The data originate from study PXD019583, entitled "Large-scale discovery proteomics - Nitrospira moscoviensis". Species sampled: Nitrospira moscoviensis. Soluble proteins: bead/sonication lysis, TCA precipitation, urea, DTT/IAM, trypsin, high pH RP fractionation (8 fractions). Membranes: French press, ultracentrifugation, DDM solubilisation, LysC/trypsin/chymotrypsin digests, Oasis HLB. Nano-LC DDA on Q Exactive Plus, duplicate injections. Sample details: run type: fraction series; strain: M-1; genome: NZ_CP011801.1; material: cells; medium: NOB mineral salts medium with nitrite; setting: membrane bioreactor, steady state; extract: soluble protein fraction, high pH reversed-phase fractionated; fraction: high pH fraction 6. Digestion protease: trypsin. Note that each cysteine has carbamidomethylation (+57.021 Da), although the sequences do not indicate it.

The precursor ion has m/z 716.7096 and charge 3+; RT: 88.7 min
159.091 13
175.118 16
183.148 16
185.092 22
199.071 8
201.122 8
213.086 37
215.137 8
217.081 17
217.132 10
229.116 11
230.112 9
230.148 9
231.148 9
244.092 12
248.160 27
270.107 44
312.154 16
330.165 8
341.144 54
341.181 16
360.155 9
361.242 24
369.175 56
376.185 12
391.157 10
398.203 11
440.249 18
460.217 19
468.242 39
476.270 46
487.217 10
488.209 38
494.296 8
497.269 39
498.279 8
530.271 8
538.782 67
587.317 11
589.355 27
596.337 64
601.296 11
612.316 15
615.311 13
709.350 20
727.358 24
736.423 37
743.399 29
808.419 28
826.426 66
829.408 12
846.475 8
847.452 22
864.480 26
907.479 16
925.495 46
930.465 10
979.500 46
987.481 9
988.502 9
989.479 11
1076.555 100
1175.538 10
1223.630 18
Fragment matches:
248.160: y2
361.242: y3
476.270: y4
589.355: y5
736.423: y6
864.480: y7
979.500: y8
1076.555: y9
538.782: y9++
1223.630: y10
612.316: y10++
217.081: b2
330.165: b3
727.358: b7
826.426: b8
925.495: b9
230.148: y2-H2O
846.475: y7-H2O
847.452: y7-NH3
530.271: y9-NH3++
199.071: b2-H2O
312.154: b3-H2O
440.249: b4-H2O
709.350: b7-H2O
808.419: b8-H2O
907.479: b9-H2O
185.092: PD-CO internal
201.122: SI internal
213.086: PD internal
215.137: LT internal
229.116: ID internal
244.092: DQ internal
270.107: PGD internal
341.144: PDQ internal
360.155: FPD internal
369.175: PGDV internal
376.185: FID internal
391.157: DQF internal
398.203: KPGD internal
468.242: PGDVV internal
488.209: FPDQ internal
601.296: PDQFI internal
615.311: PGDVVF internal
Interpretation: ESIKPGDVVFPDQFIDLTK
Conf.: 99%
Modified residues: none | Molecular formula: C99H154N22O31 | Theoretical neutral mass: 2147.1150 Da | Mass error: -3.8 ppm | Explained intensity: 77% | Cleavages seen: 13 of 18 | From protein: S-methyl-5'-thioadenosine phosphorylase (mtnP, A0A0K2GHH8) | Position in protein: 100-118 | Precursor neutral mass: 2147.107 Da